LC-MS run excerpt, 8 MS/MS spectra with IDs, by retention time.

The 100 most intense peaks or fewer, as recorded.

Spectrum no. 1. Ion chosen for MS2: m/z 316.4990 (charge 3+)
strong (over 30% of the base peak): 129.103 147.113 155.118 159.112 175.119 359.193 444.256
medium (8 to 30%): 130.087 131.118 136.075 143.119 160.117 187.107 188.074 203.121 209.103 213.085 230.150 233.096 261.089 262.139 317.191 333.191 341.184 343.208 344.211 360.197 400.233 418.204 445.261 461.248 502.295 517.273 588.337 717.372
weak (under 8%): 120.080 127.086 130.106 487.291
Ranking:
* VMETKPDK - 0.99
PTMs: none
Matched intensity: 41%
Protein match: Ubiquitin recognition factor in ER-associated degradation protein 1 (Ufd1, Q9ES53)
Protein's organism: Rattus norvegicus
Precursor neutral mass: 946.475 Da
Fragment assignments:
129.103: y1-H2O
130.087: y1-NH3
130.106: y1-H2O isotope
147.113: y1
203.121: a2
262.139: y2
341.184: y3-H2O
359.193: y3
360.197: y3 isotope
487.291: y4
588.337: y5
717.372: y6

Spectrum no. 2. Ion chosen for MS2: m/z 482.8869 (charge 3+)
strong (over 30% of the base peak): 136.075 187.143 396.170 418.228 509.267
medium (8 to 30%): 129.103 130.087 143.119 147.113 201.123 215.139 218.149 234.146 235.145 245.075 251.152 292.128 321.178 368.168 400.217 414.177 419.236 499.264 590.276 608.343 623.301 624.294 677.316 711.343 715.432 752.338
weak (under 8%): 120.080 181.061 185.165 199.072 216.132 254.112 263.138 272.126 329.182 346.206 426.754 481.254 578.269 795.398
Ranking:
* EFHLNESGDPSSK - 0.99
PTMs: none
Matched intensity: 49%
Precursor neutral mass: 1445.639 Da
Fragment assignments:
120.080: immonium F
129.103: y1-H2O
130.087: y1-NH3
147.113: y1
216.132: y2-H2O
234.146: y2
251.152: internal HL
254.112: internal PSS-H2O
272.126: internal PSS
321.178: y3
396.170: b3-H2O
400.217: y4-H2O
414.177: b3
418.228: y4
590.276: y6
623.301: b5-H2O
677.316: y7
752.338: b6-H2O

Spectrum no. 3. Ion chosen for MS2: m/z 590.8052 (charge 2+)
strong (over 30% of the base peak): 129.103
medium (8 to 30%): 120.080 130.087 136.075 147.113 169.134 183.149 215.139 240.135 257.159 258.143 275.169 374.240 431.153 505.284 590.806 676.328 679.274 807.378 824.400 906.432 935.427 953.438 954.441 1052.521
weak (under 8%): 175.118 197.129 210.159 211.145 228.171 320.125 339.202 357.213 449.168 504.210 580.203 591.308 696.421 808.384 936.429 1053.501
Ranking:
* KVEGFDMVQK - 0.99
PTMs: none
Matched intensity: 78%
Precursor neutral mass: 1179.596 Da
Fragment assignments:
120.080: immonium F
129.103: y1-H2O
130.087: y1-NH3
147.113: y1
210.159: b2-H2O
211.145: b2-NH3
228.171: b2
257.159: y2-H2O
258.143: y2-NH3
275.169: y2
320.125: internal GFD
339.202: b3-H2O
357.213: b3
374.240: y3
449.168: internal EGFD
505.284: y4
590.806: prec^2
591.308: prec^2 isotope
676.328: b6
807.378: b7
808.384: b7 isotope
824.400: y7
906.432: b8
935.427: y8-H2O
936.429: y8-H2O isotope
953.438: y8
954.441: y8 isotope
1052.521: y9

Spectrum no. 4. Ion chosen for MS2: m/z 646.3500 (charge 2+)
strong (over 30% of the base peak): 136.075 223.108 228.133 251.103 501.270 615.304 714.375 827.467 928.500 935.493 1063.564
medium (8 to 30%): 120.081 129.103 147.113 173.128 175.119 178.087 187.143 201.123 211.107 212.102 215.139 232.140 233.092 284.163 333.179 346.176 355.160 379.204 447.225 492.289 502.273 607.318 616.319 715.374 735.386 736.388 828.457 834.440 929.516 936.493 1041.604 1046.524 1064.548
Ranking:
* YSLTLVNPAGEK - 0.99
PTMs: none
Matched intensity: 66%
Precursor neutral mass: 1290.685 Da
Fragment assignments:
129.103: y1-H2O
136.075: immonium Y
147.113: y1
173.128: internal SL-CO
187.143: internal LT-CO
201.123: internal SL
212.102: internal NP
215.139: internal LT
223.108: a2
233.092: b2-H2O
251.103: b2
333.179: y3
346.176: b3-H2O
355.160: internal PAGE
447.225: b4-H2O
501.270: y5
502.273: y5 isotope
615.304: y6
714.375: y7
715.374: y7 isotope
827.467: y8
928.500: y9
1041.604: y10

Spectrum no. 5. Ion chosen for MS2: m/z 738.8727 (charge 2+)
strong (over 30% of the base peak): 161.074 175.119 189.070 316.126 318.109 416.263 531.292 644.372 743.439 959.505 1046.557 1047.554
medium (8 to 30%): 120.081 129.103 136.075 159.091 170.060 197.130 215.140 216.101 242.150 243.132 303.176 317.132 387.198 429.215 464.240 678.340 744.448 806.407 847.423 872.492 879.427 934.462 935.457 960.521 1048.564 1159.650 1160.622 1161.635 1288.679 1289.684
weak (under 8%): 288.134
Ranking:
* GMELSSEVLDIQR - 0.99
PTMs: none
Matched intensity: 69%
Precursor neutral mass: 1475.731 Da
Fragment assignments:
161.074: a2
175.119: y1
189.070: b2
215.140: internal EL-CO
242.150: internal IQ
243.132: internal EL
303.176: y2
318.109: b3
416.263: y3
531.292: y4
644.372: y5
743.439: y6
744.448: y6 isotope
872.492: y7
959.505: y8
1046.557: y9
1047.554: y9 isotope
1048.564: y9 2nd isotope
1159.650: y10
1288.679: y11
1289.684: y11 isotope

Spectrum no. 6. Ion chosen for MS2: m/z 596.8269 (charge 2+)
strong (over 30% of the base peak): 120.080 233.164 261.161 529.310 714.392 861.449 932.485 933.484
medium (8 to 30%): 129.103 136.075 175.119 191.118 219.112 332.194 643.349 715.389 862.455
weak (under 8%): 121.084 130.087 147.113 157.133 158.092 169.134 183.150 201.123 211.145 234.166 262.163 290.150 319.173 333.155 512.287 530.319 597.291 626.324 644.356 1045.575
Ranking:
* FLAFANPLSGR - 0.99
PTMs: none
Matched intensity: 92%
Precursor neutral mass: 1191.639 Da
Fragment assignments:
120.080: immonium F
121.084: immonium F isotope
158.092: y1-NH3
175.119: y1
183.150: internal PL-CO
191.118: internal AF-CO
201.123: internal LS
211.145: internal PL
219.112: internal AF
233.164: a2
234.166: a2 isotope
261.161: b2
262.163: b2 isotope
290.150: internal AFA
319.173: y3
332.194: b3
333.155: internal FAN
512.287: y5-NH3
529.310: y5
626.324: y6-NH3
643.349: y6
644.356: y6 isotope
714.392: y7
715.389: y7 isotope
861.449: y8
862.455: y8 isotope
932.485: y9
933.484: y9 isotope
1045.575: y10

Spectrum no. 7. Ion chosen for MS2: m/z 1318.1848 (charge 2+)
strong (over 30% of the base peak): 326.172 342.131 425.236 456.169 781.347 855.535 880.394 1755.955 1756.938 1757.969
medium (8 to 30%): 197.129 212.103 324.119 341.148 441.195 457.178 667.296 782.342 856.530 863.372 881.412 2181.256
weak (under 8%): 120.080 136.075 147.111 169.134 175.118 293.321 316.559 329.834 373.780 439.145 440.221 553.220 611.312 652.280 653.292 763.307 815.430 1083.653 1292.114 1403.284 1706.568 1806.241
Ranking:
* NPEDPVEVPGGFLSDLNPASLQVIK - 0.90
PTMs: none
Matched intensity: 57%
Precursor neutral mass: 2634.355 Da
Fragment assignments:
120.080: immonium F
147.111: y1
169.134: internal PV-CO
197.129: internal PV
212.103: b2
324.119: b3-NH3
326.172: internal PVE
341.148: b3
425.236: internal PVEV
439.145: b4-NH3
441.195: internal EDPV
456.169: b4
553.220: b5
652.280: b6
763.307: b7-H2O
781.347: b7
855.535: y8
863.372: b8-NH3
880.394: b8
1755.955: y17

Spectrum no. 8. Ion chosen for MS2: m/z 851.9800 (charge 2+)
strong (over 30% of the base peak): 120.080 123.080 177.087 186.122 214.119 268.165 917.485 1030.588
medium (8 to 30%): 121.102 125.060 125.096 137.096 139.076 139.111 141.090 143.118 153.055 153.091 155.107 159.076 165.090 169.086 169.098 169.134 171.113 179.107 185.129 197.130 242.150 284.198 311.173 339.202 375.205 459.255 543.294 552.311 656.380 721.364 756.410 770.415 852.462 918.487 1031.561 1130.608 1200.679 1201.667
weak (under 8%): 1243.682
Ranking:
* NVPVAAGFLGGFLLGLAS - 0.90
PTMs: none
Matched intensity: 43%
Protein match: FUN14 domain-containing protein 2 (Fundc2, D3ZAQ0)
Protein's organism: Rattus norvegicus
Precursor neutral mass: 1701.945 Da
Fragment assignments:
120.080: immonium F
159.076: y2-H2O
177.087: y2
186.122: a2
214.119: b2
242.150: internal VAA
268.165: internal PVA
284.198: internal LLG
311.173: b3
339.202: internal PVAA
375.205: internal GFLG
543.294: internal PVAAGF
552.311: b6
756.410: b8
1130.608: b12
1243.682: b13

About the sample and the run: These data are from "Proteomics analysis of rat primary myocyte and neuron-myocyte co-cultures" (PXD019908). Sample source (organism): Rattus norvegicus. Recorded for this sample: material: neonatal cardiomyocyte and sympathetic neuron co-culture cells; treatment: co-culture with sympathetic stellate neurons. The protease here was trypsin. Recorded on Q Exactive.